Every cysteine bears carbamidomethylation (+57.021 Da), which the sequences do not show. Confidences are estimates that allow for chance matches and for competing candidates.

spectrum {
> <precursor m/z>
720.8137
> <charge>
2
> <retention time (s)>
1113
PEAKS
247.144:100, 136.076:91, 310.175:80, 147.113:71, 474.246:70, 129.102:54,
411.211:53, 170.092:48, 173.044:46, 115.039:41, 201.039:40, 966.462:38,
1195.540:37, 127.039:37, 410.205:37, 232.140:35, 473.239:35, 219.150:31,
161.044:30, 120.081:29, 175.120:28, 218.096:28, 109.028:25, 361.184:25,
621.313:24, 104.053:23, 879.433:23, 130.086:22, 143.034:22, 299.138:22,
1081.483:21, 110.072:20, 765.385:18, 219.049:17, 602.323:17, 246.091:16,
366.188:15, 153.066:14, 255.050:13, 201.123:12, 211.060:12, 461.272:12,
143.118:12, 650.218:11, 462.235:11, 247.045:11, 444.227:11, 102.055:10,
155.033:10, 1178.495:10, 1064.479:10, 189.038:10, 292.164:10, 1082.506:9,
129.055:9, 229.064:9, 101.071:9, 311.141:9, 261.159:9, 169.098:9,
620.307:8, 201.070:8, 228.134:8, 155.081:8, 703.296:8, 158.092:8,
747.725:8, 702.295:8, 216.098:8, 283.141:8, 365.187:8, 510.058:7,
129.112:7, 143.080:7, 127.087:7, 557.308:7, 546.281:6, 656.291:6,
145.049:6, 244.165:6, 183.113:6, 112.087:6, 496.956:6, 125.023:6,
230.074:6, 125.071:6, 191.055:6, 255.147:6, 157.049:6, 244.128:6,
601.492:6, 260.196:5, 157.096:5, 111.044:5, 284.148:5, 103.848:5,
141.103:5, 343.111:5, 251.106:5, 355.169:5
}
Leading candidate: NMNDSNYQIEGR
Confidence: 0.99
Modifications: none
Calculated mass: 1439.6099 Da
Error: +2.0 ppm
Share of listed intensity explained: 25%
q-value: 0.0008
Protein match: Glideosome-associated connector (PF3D7_1361800, A0A5K1K8J3)
Protein's organism: Plasmodium falciparum
Neutral mass: 1439.613 Da
Order not shown by the fragments: N1-M2, Q8-I9
Peak labels: imm(Q) at 101.071, imm(E) at 102.055, imm(M) at 104.053, imm(R-NH3) at 112.087, imm(R) at 129.112, imm(Y) at 136.076, y1-NH3+ at 158.092, y1+ at 175.120, a2+ at 218.096, b2-NH3+ at 229.064, y2+ at 232.140, b2+ at 246.091, b3-NH3+ at 343.111, y3+ at 361.184, y5+ at 602.323, y6+ at 765.385, y7+ at 879.433, y8+ at 966.462, y9-NH3+ at 1064.479, y9+ at 1081.483, y10-NH3+ at 1178.495, y10+ at 1195.540

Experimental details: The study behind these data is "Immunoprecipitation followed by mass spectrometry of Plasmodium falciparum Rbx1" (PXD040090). The sample material stems from Plasmodium falciparum 3D7. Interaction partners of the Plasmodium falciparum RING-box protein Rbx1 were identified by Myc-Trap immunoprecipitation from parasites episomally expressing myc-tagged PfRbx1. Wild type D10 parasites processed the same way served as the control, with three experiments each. Parasite lysates (NP-40) immunoprecipitated with Myc-Trap beads; eluates stacked on SDS-PAGE, in-gel trypsin digestion; LC-MS/MS on Q Exactive HF with HCD fragmentation. Conditions of this sample: treatment: Myc-Trap immunoprecipitation; extract: anti-Myc immunoprecipitate eluate. Proteins were proteolysed with trypsin. Note that the data were acquired on Q Exactive HF with HCD fragmentation.